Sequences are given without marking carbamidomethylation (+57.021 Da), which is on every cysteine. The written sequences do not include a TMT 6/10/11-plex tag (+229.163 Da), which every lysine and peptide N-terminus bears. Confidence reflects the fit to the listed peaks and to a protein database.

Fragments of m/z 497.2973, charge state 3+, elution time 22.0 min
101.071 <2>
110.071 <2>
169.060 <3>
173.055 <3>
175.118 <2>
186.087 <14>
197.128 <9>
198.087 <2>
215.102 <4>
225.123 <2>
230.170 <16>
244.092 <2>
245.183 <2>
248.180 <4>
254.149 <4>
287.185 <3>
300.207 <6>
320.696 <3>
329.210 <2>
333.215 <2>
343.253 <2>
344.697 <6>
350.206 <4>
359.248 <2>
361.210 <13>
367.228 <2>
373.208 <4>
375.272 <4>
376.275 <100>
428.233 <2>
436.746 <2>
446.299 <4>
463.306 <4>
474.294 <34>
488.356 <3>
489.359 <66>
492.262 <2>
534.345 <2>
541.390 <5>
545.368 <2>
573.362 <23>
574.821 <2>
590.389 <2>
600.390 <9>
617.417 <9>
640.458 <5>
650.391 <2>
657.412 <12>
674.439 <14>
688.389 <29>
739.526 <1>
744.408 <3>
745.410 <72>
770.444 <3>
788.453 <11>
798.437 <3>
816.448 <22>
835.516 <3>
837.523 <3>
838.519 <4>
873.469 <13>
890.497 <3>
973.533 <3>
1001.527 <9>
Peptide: MLVDGAGQIK
Match probability: 99%
Runners-up: none found
PTMs: only the fixed ones; Molecular formula: C60[13C]8H118N14[15N]2O18S; Theoretical neutral mass: 1488.8740 Da; Mass error: -2.6 ppm; Bonds covered: 9 of 9; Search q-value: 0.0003; From protein: T-complex protein 1 subunit zeta (CTHT_0019120, G0S2Z9); Neutral mass: 1488.870 Da; Stretches of unproven order: none
Assigned peaks: immonium Q 101.07 | DG internal 173.06 | GQ internal 186.09 | VD internal 215.10 | tag ion 230.17 | DGA internal 244.09 | y2²⁺ 245.18 | y4-NH3²⁺ 329.21 | a1 333.22 | y1-NH3 359.25 | b1 361.21 | y1 376.28 | a2 446.30 | b2 474.29 | y2 489.36 | a3 545.37 | b3 573.36 | y3-NH3 600.39 | y3 617.42 | y4-NH3 657.41 | y4 674.44 | b4 688.39 | b5 745.41 | a6 788.45 | b6-H2O 798.44 | b6 816.45 | b7 873.47 | a8 973.53 | b8 1001.53

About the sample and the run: The sample was obtained from Thermochaetoides thermophila. Experimental condition: strain: CGMCC 3.17990; material: mycelium; medium: CCM medium; time: 3 days growth; temperature: 30, 50 and 55 °C mixed in one TMT set; fraction: 11. enzyme=trypsin. Fragmentation by HCD; spectra measured on Q Exactive Plus.